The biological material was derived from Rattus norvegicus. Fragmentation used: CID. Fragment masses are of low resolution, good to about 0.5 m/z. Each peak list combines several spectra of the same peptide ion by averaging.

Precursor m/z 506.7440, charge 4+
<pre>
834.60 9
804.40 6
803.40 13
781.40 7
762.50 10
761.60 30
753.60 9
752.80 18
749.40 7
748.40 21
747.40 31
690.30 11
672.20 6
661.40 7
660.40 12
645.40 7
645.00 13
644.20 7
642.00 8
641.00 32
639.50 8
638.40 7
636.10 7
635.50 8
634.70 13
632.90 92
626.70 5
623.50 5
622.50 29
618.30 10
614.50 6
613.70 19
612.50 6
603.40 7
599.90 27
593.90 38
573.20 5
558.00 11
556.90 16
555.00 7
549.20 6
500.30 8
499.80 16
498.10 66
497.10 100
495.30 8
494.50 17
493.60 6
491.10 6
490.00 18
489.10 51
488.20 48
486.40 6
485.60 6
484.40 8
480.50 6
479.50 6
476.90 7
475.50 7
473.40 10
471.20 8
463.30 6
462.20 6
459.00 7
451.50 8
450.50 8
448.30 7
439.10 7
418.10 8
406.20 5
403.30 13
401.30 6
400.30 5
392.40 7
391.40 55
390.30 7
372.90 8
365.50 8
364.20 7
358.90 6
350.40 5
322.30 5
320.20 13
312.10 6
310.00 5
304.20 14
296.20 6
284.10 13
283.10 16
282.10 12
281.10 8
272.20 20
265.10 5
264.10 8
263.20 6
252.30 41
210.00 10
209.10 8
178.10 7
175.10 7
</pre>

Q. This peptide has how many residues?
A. 17 residues.

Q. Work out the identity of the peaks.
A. y1 +R at 175.10, y2 +P at 272.20, y3 +K at 400.30, y4^2+ +C at 252.30, y5 +D at 618.30, y6 +Y at 781.40, y6^2+ at 391.40, y11^2+ at 641.00, y12^3+ +H at 473.40, y14^2+ +YS at 834.60, y14^3+ at 556.90, y15^3+ +E at 599.90, y16^3+ +V at 632.90, b5^2+ at 304.20, b6^2+ +H at 372.90, b11^2+ at 622.50, b13^2+ +YD at 761.60

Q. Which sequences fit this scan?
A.
#1 KVEYSHGDVVEYDCKPR [firm]

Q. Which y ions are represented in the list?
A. y1, y2, y3, y4, y5, y6, y11, y12, y14, y15 and y16.

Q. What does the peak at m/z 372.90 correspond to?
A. At m/z 372.90: b6^2+, corresponding to the first 6 residues (KVEYSH), charge 2+.